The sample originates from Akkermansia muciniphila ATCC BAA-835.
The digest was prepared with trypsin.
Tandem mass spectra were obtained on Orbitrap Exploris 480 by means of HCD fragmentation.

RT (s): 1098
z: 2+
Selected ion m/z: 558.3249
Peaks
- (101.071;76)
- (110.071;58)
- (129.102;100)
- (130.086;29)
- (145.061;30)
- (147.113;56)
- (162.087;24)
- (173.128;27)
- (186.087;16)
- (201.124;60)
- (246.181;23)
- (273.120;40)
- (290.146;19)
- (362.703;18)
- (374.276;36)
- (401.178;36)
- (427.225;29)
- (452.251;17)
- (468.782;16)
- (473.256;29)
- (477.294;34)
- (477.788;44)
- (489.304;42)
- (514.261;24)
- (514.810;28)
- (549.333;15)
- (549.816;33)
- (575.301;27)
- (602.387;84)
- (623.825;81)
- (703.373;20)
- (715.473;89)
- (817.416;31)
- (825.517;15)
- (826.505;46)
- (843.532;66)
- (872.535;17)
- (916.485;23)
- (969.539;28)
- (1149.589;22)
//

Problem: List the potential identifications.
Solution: SGQQLLDKVK
Posterior probability: 0.99

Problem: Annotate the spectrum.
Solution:
- y1-H2O, 129.102
- y6, 715.473
- y5, 602.387
- Q immonium, 101.071
- y7, 843.532
- y1, 147.113
- y7-NH3, 826.505
- y8-NH3++, 477.788
- y4, 489.304
- b3, 273.120
- y3, 374.276
- b4, 401.178
- y8-H2O++, 477.294
- parent-NH3++, 549.816
- b2, 145.061
- b8-NH3++, 427.225
- y1-NH3, 130.086
- b9, 969.539
- y9++, 514.810
- b5, 514.261
- y2, 246.181
- internal GQ, 186.087
- y7-H2O, 825.517

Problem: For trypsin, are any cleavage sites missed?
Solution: 1 altogether: after K8.